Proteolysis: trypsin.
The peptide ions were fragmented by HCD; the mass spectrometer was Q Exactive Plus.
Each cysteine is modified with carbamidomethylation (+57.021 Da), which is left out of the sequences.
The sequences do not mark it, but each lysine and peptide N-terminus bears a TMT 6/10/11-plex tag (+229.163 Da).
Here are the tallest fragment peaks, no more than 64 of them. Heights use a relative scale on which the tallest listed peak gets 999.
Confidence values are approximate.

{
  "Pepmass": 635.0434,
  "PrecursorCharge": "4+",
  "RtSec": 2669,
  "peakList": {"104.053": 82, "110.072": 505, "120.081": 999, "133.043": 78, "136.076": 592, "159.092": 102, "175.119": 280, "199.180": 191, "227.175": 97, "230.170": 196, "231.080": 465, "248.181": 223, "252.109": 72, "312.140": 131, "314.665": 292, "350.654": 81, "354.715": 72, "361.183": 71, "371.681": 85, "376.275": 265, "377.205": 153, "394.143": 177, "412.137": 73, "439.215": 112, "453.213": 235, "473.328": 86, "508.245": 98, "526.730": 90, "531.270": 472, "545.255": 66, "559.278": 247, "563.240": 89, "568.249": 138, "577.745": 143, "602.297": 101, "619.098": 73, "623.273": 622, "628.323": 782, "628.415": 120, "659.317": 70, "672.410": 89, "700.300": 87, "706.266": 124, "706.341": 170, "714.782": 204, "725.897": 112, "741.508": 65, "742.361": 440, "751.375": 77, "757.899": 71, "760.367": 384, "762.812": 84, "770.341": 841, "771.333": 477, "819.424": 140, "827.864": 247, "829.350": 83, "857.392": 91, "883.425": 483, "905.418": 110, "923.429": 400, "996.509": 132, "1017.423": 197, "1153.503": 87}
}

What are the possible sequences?
M[Oxidation]MDFLLLCNHCDNPPCVR (high)

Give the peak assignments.
104.053 M immonium, 110.072 H immonium, 120.081 F immonium, 133.043 C(cam) immonium, 175.119 y1+, 199.180 internal LL-CO, 227.175 internal LL, 230.170 intact tag, 252.109 internal NH, 314.665 y5++, 377.205 b1+, 394.143 internal MDF, 412.137 internal CNH, 508.245 b2+, 531.270 y4+, 559.278 b3-CH4SO+, 577.745 y9++, 623.273 b3+, 628.323 y5+, 706.266 y11-NH3++, 706.341 b4-CH4SO+, 714.782 y11++, 742.361 y6+, 762.812 y12-NH3++, 770.341 b4+, 819.424 b5-CH4SO+, 827.864 y13++, 857.392 y7+, 883.425 b5+, 996.509 b6+, 1017.423 y8+

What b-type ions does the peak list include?
b1, b2, b3, b4, b5 and b6.

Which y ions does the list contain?
y1, y4, y5, y6, y7, y8, y9, y11 and y13.

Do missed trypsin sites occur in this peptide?
No missed sites.